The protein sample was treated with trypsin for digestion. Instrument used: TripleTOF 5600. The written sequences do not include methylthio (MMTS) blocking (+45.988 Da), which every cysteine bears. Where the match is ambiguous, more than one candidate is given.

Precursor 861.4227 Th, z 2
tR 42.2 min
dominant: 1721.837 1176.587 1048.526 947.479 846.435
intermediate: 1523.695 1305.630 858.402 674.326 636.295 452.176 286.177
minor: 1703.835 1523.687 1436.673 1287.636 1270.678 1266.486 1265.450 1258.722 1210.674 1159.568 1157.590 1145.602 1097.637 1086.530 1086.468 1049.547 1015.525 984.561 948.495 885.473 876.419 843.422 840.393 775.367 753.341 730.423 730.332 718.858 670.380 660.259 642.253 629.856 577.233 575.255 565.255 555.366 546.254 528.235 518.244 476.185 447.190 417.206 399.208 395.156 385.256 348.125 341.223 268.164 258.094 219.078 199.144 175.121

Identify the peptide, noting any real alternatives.
VVSMEQTTPIALGCAR 0.99

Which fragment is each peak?
175.121 [y1] | 199.144 [b2] | 219.078 [int. SM] | 268.164 [b3-H2O] | 286.177 [b3] | 348.125 [int. SME] | 395.156 [y3] | 399.208 [b4-H2O] | 417.206 [b4] | 447.190 [int. VSME] | 452.176 [y4] | 476.185 [int. SMEQ] | 546.254 [b5] | 565.255 [y5] | 636.295 [y6] | 674.326 [b6] | 718.858 [y13^2+] | 753.341 [y14-H2O^2+] | 775.367 [b7] | 846.435 [y8] | 858.402 [b8-H2O] | 876.419 [b8] | 947.479 [y9] | 948.495 [y9 13C] | 1048.526 [y10] | 1086.530 [b10] | 1157.590 [b11] | 1159.568 [y11-NH3] | 1176.587 [y11] | 1270.678 [b12] | 1287.636 [y12-H2O] | 1305.630 [y12] | 1436.673 [y13] | 1523.695 [y14] | 1721.837 [precursor]

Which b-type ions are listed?
b2, b3, b4, b5, b6, b7, b8, b10, b11 and b12.

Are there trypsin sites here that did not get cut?
Missed sites: 0.

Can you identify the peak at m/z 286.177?
Assignment for m/z 286.177: b3, i.e. the first 3 residues (VVS), charge 1+.